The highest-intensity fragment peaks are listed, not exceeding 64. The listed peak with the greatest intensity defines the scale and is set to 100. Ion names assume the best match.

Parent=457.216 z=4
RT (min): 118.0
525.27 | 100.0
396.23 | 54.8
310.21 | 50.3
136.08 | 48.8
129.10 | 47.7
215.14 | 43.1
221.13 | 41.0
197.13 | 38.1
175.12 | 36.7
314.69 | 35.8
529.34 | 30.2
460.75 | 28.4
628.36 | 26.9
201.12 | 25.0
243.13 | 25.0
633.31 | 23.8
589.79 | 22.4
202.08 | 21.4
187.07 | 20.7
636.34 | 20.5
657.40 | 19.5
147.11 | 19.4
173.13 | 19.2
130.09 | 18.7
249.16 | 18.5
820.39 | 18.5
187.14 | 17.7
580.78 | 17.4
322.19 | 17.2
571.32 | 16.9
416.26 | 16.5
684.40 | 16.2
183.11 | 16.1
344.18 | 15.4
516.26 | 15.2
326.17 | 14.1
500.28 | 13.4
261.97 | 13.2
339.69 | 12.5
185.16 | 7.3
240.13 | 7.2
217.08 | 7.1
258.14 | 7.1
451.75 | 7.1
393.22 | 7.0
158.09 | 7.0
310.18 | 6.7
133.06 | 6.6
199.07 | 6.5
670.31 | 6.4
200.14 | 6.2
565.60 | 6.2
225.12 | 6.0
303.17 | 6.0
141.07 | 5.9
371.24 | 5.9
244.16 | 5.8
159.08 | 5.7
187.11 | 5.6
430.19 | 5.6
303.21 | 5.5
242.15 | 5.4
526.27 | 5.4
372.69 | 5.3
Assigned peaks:
y(1)	175.12
y(2)	322.19
y(3)	393.22
y(5)²⁺	339.69
y(6)²⁺	396.23
y(7)²⁺	460.75
y(8)²⁺	525.27
y(9)²⁺	589.79
y(10)²⁺	633.31
y(14)³⁺	565.60
y(1)-NH3	158.09
y(7)-H2O²⁺	451.75
y(8)-H2O²⁺	516.26
y(9)-H2O²⁺	580.78
int(KDAD)	430.19
First choice: MKDADSEEEIREAFR
Estimated probability: 0.99
Formula: C75H120N22O29S | Calculated monoisotopic mass: 1824.8312 Da | Explained intensity: 30% | Cleavages seen: 10 of 14 | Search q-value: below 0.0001 | From protein: Calmodulin (TRIADDRAFT_37105, B3RJX8) | Measured neutral mass: 1824.835 Da
Apparently also in the isolation window: SGLQIIQR [z=2] - b(3) 258.14, y(2) 303.17, y(3) 416.26, y(4) 529.34, y(5) 657.40

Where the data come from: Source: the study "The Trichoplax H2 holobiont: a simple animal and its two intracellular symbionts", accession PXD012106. The biological material was derived from Trichoplax sp. H2. The sample: material: whole animals. Proteins were cut into peptides with trypsin. The spectra come from Q Exactive, and fragmentation was by HCD.